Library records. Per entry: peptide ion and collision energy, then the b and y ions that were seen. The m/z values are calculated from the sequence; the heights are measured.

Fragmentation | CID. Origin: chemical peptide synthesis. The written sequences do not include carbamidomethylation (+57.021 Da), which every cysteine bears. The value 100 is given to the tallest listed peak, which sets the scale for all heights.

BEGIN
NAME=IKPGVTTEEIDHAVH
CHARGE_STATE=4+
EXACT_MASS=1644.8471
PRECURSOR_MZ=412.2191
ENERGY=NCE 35
Ion m/z & I & Ion \\
128.076 & 1 & y2^2+ \\
155.085 & 5 & y4^3+ \\
156.077 & 9 & y1 \\
170.123 & 1 & b3^2+ \\
231.122 & 1 & y6^3+ \\
232.124 & 7 & y4^2+ \\
242.186 & 17 & b2 \\
248.168 & 12 & b5^2+ \\
255.145 & 2 & y2 \\
274.136 & 1 & y7^3+ \\
289.638 & 13 & y5^2+ \\
298.692 & 12 & b6^2+ \\
326.182 & 7 & y3 \\
339.239 & 2 & b3 \\
346.180 & 9 & y6^2+ \\
349.216 & 4 & b7^2+ \\
350.833 & 37 & y9^3+ \\
384.516 & 60 & y10^3+ \\
396.261 & 2 & b4 \\
417.539 & 1 & y11^3+ \\
440.898 & 1 & b12^3+ \\
463.241 & 100 & y4 \\
464.577 & 5 & b13^3+ \\
475.222 & 50 & y8^2+ \\
478.258 & 8 & b9^2+ \\
495.329 & 12 & b5 \\
497.600 & 14 & b14^3+ \\
511.595 & 60 & y14^3+ \\
525.746 & 81 & y9^2+ \\
576.270 & 65 & y10^2+ \\
578.268 & 8 & y5 \\
592.314 & 2 & b11^2+ \\
596.377 & 6 & b6 \\
625.804 & 4 & y11^2+ \\
654.315 & 2 & y12^2+ \\
660.843 & 1 & b12^2+ \\
691.352 & 2 & y6 \\
696.362 & 2 & b13^2+ \\
697.424 & 2 & b7 \\
820.395 & 1 & y7 \\
826.467 & 1 & b8 \\
949.437 & 1 & y8 \\
955.509 & 1 & b9 \\
END

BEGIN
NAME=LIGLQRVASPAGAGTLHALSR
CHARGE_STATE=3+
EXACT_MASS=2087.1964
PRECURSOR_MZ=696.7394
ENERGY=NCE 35
Ion m/z & I & Ion \\
227.175 & 10 & b2 \\
262.151 & 5 & y2 \\
284.197 & 3 & b3 \\
292.169 & 10 & y5^2+ \\
341.224 & 3 & b6^2+ \\
348.711 & 2 & y6^2+ \\
375.235 & 9 & y3 \\
397.281 & 2 & b4 \\
399.235 & 2 & y7^2+ \\
426.277 & 2 & b8^2+ \\
427.746 & 8 & y8^2+ \\
446.272 & 22 & y4 \\
463.264 & 7 & y9^2+ \\
469.793 & 6 & b9^2+ \\
491.775 & 17 & y10^2+ \\
518.319 & 3 & b10^2+ \\
527.294 & 3 & y11^2+ \\
553.838 & 5 & b11^2+ \\
582.348 & 9 & b12^2+ \\
583.331 & 57 & y5 \\
617.867 & 10 & b13^2+ \\
619.336 & 14 & y13^2+ \\
646.378 & 7 & b14^2+ \\
654.855 & 5 & y14^2+ \\
681.441 & 17 & b6 \\
696.415 & 1 & y6 \\
704.389 & 1 & y15^2+ \\
780.509 & 5 & b7 \\
782.439 & 8 & y16^2+ \\
797.463 & 14 & y7 \\
821.973 & 19 & b17^2+ \\
846.469 & 16 & y17^2+ \\
851.546 & 19 & b8 \\
854.484 & 33 & y8 \\
857.492 & 6 & b18^2+ \\
903.011 & 3 & y18^2+ \\
914.034 & 11 & b19^2+ \\
925.521 & 9 & y9 \\
931.521 & 100 & y19^2+ \\
938.578 & 35 & b9 \\
957.550 & 6 & b20^2+ \\
982.543 & 12 & y10 \\
988.063 & 4 & y20^2+ \\
1035.631 & 2 & b10 \\
1053.580 & 6 & y11 \\
1106.668 & 7 & b11 \\
1150.633 & 6 & y12 \\
1163.690 & 5 & b12 \\
1234.727 & 6 & b13 \\
1237.665 & 2 & y13 \\
1291.748 & 2 & b14 \\
1308.702 & 1 & y14 \\
1392.796 & 1 & b15 \\
1505.880 & 3 & b16 \\
END

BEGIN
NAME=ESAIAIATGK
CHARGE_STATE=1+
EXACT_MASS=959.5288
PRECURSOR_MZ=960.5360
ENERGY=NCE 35
Ion m/z & I & Ion \\
288.119 & 3 & b3 \\
305.182 & 26 & y3 \\
376.219 & 100 & y4 \\
401.203 & 10 & b4 \\
472.240 & 45 & b5 \\
489.303 & 80 & y5 \\
560.340 & 92 & y6 \\
585.324 & 41 & b6 \\
656.361 & 42 & b7 \\
673.424 & 27 & y7 \\
744.461 & 23 & y8 \\
757.409 & 19 & b8 \\
814.430 & 26 & b9 \\
831.493 & 25 & y9 \\
END

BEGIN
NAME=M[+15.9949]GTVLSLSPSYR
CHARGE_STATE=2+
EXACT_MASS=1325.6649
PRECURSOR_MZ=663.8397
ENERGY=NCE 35
Ion m/z & I & Ion \\
205.064 & 6 & b2 \\
306.112 & 7 & b3 \\
338.182 & 1 & y2 \\
405.180 & 8 & b4 \\
405.211 & 8 & y7^2+ \\
425.214 & 2 & y3 \\
461.753 & 2 & y8^2+ \\
511.287 & 1 & y9^2+ \\
518.264 & 22 & b5 \\
522.267 & 61 & y4 \\
561.811 & 1 & y10^2+ \\
590.322 & 1 & y11^2+ \\
605.296 & 8 & b6 \\
609.299 & 88 & y5 \\
718.380 & 13 & b7 \\
722.383 & 34 & y6 \\
805.412 & 15 & b8 \\
809.415 & 100 & y7 \\
902.465 & 1 & b9 \\
922.499 & 61 & y8 \\
989.497 & 1 & b10 \\
1021.568 & 26 & y9 \\
1122.615 & 3 & y10 \\
1152.561 & 1 & b11 \\
1179.637 & 1 & y11 \\
END

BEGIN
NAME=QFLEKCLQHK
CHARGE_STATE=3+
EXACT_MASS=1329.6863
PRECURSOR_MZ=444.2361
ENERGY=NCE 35
Ion m/z & I & Ion \\
142.589 & 1 & y2^2+ \\
147.113 & 19 & y1 \\
206.619 & 1 & y3^2+ \\
263.161 & 5 & y4^2+ \\
276.134 & 10 & b2 \\
284.172 & 34 & y2 \\
323.682 & 5 & b5^2+ \\
343.176 & 26 & y5^2+ \\
389.218 & 3 & b3 \\
407.224 & 53 & y6^2+ \\
412.230 & 18 & y3 \\
460.239 & 2 & b7^2+ \\
471.745 & 31 & y7^2+ \\
518.261 & 23 & b4 \\
525.314 & 12 & y4 \\
528.287 & 100 & y8^2+ \\
601.821 & 41 & y9^2+ \\
646.356 & 12 & b5 \\
685.345 & 4 & y5 \\
806.387 & 1 & b6 \\
813.440 & 1 & y6 \\
919.471 & 1 & b7 \\
1055.567 & 1 & y8 \\
END

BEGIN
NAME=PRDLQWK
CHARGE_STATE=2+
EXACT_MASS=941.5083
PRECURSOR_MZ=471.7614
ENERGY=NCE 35
Ion m/z & I & Ion \\
147.113 & 9 & y1 \\
241.640 & 1 & b4^2+ \\
254.161 & 11 & b2 \\
305.669 & 3 & b5^2+ \\
333.192 & 35 & y2 \\
345.184 & 1 & y5^2+ \\
369.188 & 30 & b3 \\
398.709 & 9 & b6^2+ \\
423.235 & 3 & y6^2+ \\
461.251 & 2 & y3 \\
482.272 & 10 & b4 \\
574.335 & 25 & y4 \\
610.331 & 100 & b5 \\
689.362 & 11 & y5 \\
796.410 & 59 & b6 \\
845.463 & 1 & y6 \\
END

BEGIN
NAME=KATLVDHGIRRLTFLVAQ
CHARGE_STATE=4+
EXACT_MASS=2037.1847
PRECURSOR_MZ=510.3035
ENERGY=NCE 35
Ion m/z & I & Ion \\
147.076 & 10 & y1 \\
151.097 & 1 & b3^2+ \\
200.139 & 3 & b2 \\
218.114 & 25 & y2 \\
257.173 & 1 & b5^2+ \\
301.187 & 1 & b3 \\
312.515 & 1 & b9^3+ \\
317.182 & 1 & y3 \\
364.549 & 1 & b10^3+ \\
368.561 & 1 & y9^3+ \\
383.216 & 2 & b7^2+ \\
406.256 & 1 & y10^3+ \\
414.271 & 1 & b4 \\
416.583 & 1 & b11^3+ \\
425.263 & 1 & y11^3+ \\
430.266 & 1 & y4 \\
454.277 & 1 & b12^3+ \\
468.269 & 1 & b9^2+ \\
470.949 & 27 & y12^3+ \\
474.287 & 46 & y8^2+ \\
487.960 & 2 & b13^3+ \\
513.340 & 1 & b5 \\
536.983 & 2 & b14^3+ \\
542.314 & 1 & y14^3+ \\
546.320 & 1 & b10^2+ \\
552.338 & 1 & y9^2+ \\
574.677 & 2 & b15^3+ \\
580.009 & 1 & y15^3+ \\
613.691 & 3 & y16^3+ \\
624.370 & 1 & b11^2+ \\
628.366 & 27 & b6 \\
637.371 & 100 & y17^3+ \\
637.391 & 100 & y11^2+ \\
678.382 & 1 & y6 \\
705.920 & 1 & y12^2+ \\
763.434 & 1 & y13^2+ \\
765.425 & 1 & b7 \\
791.466 & 1 & y7 \\
804.970 & 1 & b14^2+ \\
812.968 & 2 & y14^2+ \\
822.447 & 1 & b8 \\
861.512 & 7 & b15^2+ \\
911.047 & 9 & b16^2+ \\
END

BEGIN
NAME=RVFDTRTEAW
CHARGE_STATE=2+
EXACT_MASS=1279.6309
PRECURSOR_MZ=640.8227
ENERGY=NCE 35
Ion m/z & I & Ion \\
205.097 & 1 & y1 \\
256.177 & 1 & b2 \\
276.134 & 2 & y2 \\
310.164 & 1 & b5^2+ \\
382.190 & 1 & y6^2+ \\
388.214 & 2 & b6^2+ \\
403.245 & 2 & b3 \\
438.738 & 1 & b7^2+ \\
503.259 & 12 & b8^2+ \\
506.225 & 1 & y4 \\
513.238 & 1 & y8^2+ \\
518.272 & 100 & b4 \\
538.778 & 8 & b9^2+ \\
562.772 & 1 & y9^2+ \\
662.326 & 1 & y5 \\
763.373 & 93 & y6 \\
775.421 & 1 & b6 \\
876.469 & 1 & b7 \\
878.400 & 1 & y7 \\
1005.511 & 1 & b8 \\
1025.469 & 2 & y8 \\
1124.537 & 3 & y9 \\
END

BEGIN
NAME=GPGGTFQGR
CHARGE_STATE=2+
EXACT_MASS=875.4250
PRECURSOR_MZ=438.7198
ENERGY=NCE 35
Ion m/z & I & Ion \\
155.081 & 21 & b2 \\
175.119 & 2 & y1 \\
212.103 & 14 & b3 \\
232.140 & 31 & y2 \\
269.124 & 19 & b4 \\
304.661 & 1 & y5^2+ \\
333.172 & 1 & y6^2+ \\
360.199 & 27 & y3 \\
370.172 & 16 & b5 \\
410.209 & 54 & y8^2+ \\
507.267 & 87 & y4 \\
517.241 & 5 & b6 \\
608.315 & 41 & y5 \\
645.299 & 7 & b7 \\
665.337 & 30 & y6 \\
702.321 & 1 & b8 \\
722.358 & 100 & y7 \\
819.411 & 1 & y8 \\
END

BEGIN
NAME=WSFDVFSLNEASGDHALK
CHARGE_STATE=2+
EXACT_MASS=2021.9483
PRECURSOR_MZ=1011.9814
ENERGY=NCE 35
Ion m/z & I & Ion \\
421.187 & 9 & b3 \\
464.230 & 4 & y9^2+ \\
468.293 & 15 & y4 \\
536.214 & 13 & b4 \\
583.320 & 3 & y5 \\
635.282 & 16 & b5 \\
640.341 & 24 & y6 \\
694.844 & 12 & y13^2+ \\
727.373 & 37 & y7 \\
744.378 & 13 & y14^2+ \\
782.351 & 14 & b6 \\
798.410 & 34 & y8 \\
869.383 & 6 & b7 \\
882.387 & 22 & b16^2+ \\
918.942 & 11 & y17^2+ \\
927.453 & 30 & y9 \\
938.929 & 7 & b17^2+ \\
982.467 & 24 & b8 \\
1041.496 & 94 & y10 \\
1096.510 & 5 & b9 \\
1154.580 & 36 & y11 \\
1225.552 & 23 & b10 \\
1241.612 & 100 & y12 \\
1296.589 & 8 & b11 \\
1383.622 & 10 & b12 \\
1388.680 & 96 & y13 \\
1440.643 & 4 & b13 \\
1487.749 & 24 & y14 \\
1555.670 & 3 & b14 \\
1602.776 & 7 & y15 \\
1692.729 & 9 & b15 \\
1876.850 & 5 & b17 \\
END

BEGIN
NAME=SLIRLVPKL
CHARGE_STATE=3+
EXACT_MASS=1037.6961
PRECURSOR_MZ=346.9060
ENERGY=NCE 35
Ion m/z & I & Ion \\
132.102 & 1 & y1 \\
179.128 & 1 & y3^2+ \\
201.123 & 12 & b2 \\
228.663 & 1 & y4^2+ \\
235.658 & 1 & b4^2+ \\
260.197 & 1 & y2 \\
285.205 & 1 & y5^2+ \\
292.200 & 2 & b5^2+ \\
314.207 & 1 & b3 \\
357.250 & 19 & y3 \\
363.255 & 3 & y6^2+ \\
390.261 & 1 & b7^2+ \\
419.797 & 100 & y7^2+ \\
454.308 & 1 & b8^2+ \\
456.318 & 1 & y4 \\
470.309 & 2 & b4 \\
476.339 & 2 & y8^2+ \\
569.402 & 2 & y5 \\
583.393 & 2 & b5 \\
682.461 & 1 & b6 \\
725.503 & 1 & y6 \\
779.514 & 1 & b7 \\
END